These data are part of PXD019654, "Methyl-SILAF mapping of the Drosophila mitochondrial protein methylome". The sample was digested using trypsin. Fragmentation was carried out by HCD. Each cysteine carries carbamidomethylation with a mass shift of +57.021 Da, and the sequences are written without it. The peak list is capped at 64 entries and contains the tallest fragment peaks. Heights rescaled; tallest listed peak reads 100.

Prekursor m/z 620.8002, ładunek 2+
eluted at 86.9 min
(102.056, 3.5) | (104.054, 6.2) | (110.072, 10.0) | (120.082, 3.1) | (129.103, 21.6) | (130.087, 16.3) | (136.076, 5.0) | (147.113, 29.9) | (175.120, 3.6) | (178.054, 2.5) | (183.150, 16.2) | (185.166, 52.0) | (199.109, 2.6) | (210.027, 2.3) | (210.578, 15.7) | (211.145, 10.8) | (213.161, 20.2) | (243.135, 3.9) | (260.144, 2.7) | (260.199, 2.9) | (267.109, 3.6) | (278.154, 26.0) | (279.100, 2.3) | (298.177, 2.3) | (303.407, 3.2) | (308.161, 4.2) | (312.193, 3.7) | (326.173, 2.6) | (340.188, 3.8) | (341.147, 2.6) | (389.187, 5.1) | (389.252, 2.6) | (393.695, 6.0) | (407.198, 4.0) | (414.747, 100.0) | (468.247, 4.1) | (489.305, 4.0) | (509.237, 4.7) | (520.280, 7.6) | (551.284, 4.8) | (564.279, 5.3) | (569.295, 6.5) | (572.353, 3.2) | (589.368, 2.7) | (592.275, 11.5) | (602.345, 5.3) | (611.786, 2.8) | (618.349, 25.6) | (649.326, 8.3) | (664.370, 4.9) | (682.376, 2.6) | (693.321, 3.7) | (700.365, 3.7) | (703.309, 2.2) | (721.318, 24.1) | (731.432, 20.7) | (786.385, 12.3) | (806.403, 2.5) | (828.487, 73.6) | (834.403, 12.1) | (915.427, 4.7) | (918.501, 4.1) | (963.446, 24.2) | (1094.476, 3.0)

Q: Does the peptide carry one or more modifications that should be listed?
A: Yes. The peptide carries the following: cyclisation to pyroglutamate on the N-terminus.

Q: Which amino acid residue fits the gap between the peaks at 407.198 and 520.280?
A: That is a gap of 113.082, so it matches leucine or isoleucine (L/I) (residue mass 113.084).

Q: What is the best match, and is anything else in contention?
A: (pyro)-QTIEHEIEMK [secure, 99%]

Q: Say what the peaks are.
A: 147.11 y1 +K, 278.15 y2 +M, 407.20 y3 +E, 520.28 y4 +I, 649.33 y5 +E, 786.39 y6 +H, 393.70 y6++, 915.43 y7 +E, 326.17 b3 +(pyro)-QTI, 592.28 b5 +EH, 721.32 b6 +E, 834.40 b7 +I, 963.45 b8 +E, 129.10 y1-H2O, 130.09 y1-NH3, 260.14 y2-H2O, 389.19 y3-H2O, 308.16 b3-H2O, 703.31 b6-H2O, 298.18 a3, 564.28 a5, 693.32 a6, 806.40 a7, 509.24 int. IEHE, 102.06 Imm-E, 104.05 Imm-M, 110.07 Imm-H

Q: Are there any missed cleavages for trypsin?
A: No missed sites.